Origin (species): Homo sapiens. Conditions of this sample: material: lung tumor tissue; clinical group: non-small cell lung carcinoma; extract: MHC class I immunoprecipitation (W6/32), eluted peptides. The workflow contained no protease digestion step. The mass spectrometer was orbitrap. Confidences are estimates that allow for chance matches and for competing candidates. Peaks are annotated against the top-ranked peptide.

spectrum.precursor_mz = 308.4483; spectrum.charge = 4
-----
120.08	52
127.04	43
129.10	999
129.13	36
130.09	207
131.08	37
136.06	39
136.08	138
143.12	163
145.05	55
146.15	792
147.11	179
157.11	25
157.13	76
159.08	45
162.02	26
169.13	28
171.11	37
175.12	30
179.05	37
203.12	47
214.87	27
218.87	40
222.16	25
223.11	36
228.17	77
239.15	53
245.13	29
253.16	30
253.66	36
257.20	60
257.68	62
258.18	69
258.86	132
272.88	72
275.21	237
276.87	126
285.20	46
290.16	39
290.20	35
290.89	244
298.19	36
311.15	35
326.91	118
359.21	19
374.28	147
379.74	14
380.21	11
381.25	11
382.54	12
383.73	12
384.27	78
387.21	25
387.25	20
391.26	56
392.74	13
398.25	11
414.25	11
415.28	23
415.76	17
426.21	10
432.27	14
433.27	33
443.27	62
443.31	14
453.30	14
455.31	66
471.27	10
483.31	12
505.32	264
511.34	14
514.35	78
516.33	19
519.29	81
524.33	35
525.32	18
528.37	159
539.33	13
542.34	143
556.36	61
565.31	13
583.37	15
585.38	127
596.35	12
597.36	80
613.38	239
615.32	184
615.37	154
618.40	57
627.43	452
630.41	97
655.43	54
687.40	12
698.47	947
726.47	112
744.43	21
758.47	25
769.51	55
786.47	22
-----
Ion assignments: 129.10 -> y1-H2O, 698.47 -> a7, 505.32 -> y4, 613.38 -> b6, 275.21 -> y2, 130.09 -> y1-NH3, 147.11 -> y1, 143.12 -> a2, 374.28 -> y3, 542.34 -> b5, 585.38 -> a6, 726.47 -> b7, 514.35 -> a5, 384.27 -> internal VRK, 258.18 -> y2-NH3, 455.31 -> b4, 443.27 -> internal RKSA, 257.20 -> y2-H2O, 618.40 -> y5, 171.11 -> b2, 298.19 -> b6-H2O^2+, 524.33 -> b5-H2O, 253.16 -> y4^2+, 387.25 -> y10^3+, 359.21 -> internal MVK, 525.32 -> b5-NH3, 596.35 -> b6-NH3
Sequence: AVRKSAIMVKK
Estimated probability: 99%
Modified residues: none
Chemical formula: C54H103N17O13S
Mass error: -0.1 ppm
Share of listed intensity explained: 49%
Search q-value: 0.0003
Protein match: Peroxisomal acyl-coenzyme A oxidase 1 (ACOX1, Q15067)
Position in protein: 63-73
Observed mass: 1229.764 Da